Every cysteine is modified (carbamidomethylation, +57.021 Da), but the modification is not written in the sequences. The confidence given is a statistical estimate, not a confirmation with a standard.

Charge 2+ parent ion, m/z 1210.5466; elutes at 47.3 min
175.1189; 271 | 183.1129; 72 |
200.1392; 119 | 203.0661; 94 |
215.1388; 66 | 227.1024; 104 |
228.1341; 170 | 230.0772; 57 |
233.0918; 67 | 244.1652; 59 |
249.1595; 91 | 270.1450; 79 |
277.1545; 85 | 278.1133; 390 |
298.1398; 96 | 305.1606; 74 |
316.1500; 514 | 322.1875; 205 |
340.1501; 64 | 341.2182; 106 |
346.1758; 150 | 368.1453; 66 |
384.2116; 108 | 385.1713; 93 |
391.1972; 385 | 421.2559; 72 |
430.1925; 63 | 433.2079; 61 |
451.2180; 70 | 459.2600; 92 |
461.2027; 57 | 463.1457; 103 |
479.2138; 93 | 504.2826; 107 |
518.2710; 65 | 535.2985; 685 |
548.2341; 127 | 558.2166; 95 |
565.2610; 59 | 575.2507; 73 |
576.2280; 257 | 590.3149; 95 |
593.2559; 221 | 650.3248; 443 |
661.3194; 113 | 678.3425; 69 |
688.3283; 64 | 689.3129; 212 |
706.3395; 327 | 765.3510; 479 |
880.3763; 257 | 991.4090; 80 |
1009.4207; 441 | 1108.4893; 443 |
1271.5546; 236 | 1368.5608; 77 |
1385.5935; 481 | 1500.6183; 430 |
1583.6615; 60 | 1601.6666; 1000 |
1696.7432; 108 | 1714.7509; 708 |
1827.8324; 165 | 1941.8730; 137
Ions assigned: [(175.1189, "y(1)"), (322.1875, "y(2)"), (421.2559, "y(3)"), (535.2985, "y(4)"), (650.3248, "y(5)"), (765.3510, "y(6)"), (880.3763, "y(7)"), (1009.4207, "y(8)"), (1108.4893, "y(9)"), (1271.5546, "y(10)"), (1385.5935, "y(11)"), (1500.6183, "y(12)"), (1601.6666, "y(13)"), (1714.7509, "y(14)"), (1827.8324, "y(15)"), (1941.8730, "y(16)"), (203.0661, "b(2)"), (316.1500, "b(3)"), (479.2138, "b(4)"), (593.2559, "b(5)"), (706.3395, "b(6)"), (305.1606, "y(2)-NH3"), (518.2710, "y(4)-NH3"), (991.4090, "y(8)-H2O"), (1368.5608, "y(11)-NH3"), (1583.6615, "y(13)-H2O"), (1696.7432, "y(14)-H2O"), (298.1398, "b(3)-H2O"), (461.2027, "b(4)-H2O"), (575.2507, "b(5)-H2O"), (576.2280, "b(5)-NH3"), (688.3283, "b(6)-H2O"), (689.3129, "b(6)-NH3"), (451.2180, "a(4)"), (565.2610, "a(5)"), (678.3425, "a(6)"), (200.1392, "int. NL-CO"), (215.1388, "int. LT"), (228.1341, "int. NL"), (230.0772, "int. DN"), (249.1595, "int. IY-CO"), (277.1545, "int. IY"), (278.1133, "int. YN"), (341.2182, "int. NLL"), (391.1972, "int. IYN"), (504.2826, "int. IYNL")]
Peptide: SDIYNLLTDNYVEDDDNVFR
ID confidence: almost certain
PTMs: none | Theoretical neutral mass: 2419.0816 Da | Error: -1.2 ppm | Share of listed intensity explained: 87% | Protein: Glycylpeptide N-tetradecanoyltransferase (NMT, Q8ILW6) | Residues the ladder does not order: S1-D2

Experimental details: Source species: Plasmodium falciparum 3D7. The sample: strain: 3D7; genotype: PfMed31 HA-tagged; treatment: bait: PfMed31-HA. The protein sample was treated with trypsin for digestion. The mass spectrometer used for acquisition was Q Exactive.